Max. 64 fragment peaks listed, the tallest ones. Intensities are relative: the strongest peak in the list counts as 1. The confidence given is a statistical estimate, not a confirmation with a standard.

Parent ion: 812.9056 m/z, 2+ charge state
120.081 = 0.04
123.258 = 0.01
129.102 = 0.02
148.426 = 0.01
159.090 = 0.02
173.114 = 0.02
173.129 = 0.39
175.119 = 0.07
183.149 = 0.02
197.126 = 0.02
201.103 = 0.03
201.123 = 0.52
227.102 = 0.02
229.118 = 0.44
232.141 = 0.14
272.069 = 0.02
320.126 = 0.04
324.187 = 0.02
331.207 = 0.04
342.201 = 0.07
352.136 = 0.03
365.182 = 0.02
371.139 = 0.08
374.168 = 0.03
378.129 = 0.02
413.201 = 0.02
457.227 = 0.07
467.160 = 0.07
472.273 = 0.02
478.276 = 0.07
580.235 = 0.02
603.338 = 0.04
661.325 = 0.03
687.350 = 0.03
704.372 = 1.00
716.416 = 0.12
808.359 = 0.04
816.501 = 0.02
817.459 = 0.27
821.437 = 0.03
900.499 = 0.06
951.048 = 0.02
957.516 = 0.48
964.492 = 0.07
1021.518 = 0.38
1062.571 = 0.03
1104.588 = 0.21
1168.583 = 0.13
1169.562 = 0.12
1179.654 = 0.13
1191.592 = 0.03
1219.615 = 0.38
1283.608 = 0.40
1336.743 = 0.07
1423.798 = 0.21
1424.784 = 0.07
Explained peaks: {"y1 +R": 175.119, "y2 +G": 232.141, "y3 +V": 331.207, "y4 +F": 478.276, "y6 +PE": 704.372, "y7 +I": 817.459, "y8 +M[Oxidation]": 964.492, "y9 +G": 1021.518, "y10 +F": 1168.583, "y11 +D": 1283.608, "b2 +DL": 229.118, "b3 +I": 342.201, "b4 +D": 457.227, "b6 +FG": 661.325, "b7 +M[Oxidation]": 808.359, "y6-NH3": 687.350, "y8-CH4SO": 900.499, "y9-CH4SO": 957.516, "y10-CH4SO": 1104.588, "y11-CH4SO": 1219.615, "b3-H2O": 324.187, "a2": 201.123, "int PE": 227.102, "int DFG": 320.126, "int PEF": 374.168, "int DFGM[Oxidation]": 467.160, "imm(F)": 120.081}
Proposed sequence: DLIDFGM[Oxidation]IPEFVGR
Confidence in the match: very high, 99%
Modified residues: oxidation on M7
Molecular formula: C74H113N17O22S
Intensity explained: 75%
Bond coverage: 11 of 13
Precursor neutral mass: 1623.797 Da

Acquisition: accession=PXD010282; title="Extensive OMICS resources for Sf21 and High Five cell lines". The study's record names Spodoptera frugiperda and Trichoplusia ni. Cleavage enzyme: trypsin. The peak lists were processed by MaxQuant, which moves fragments of known charge to their 1+ m/z.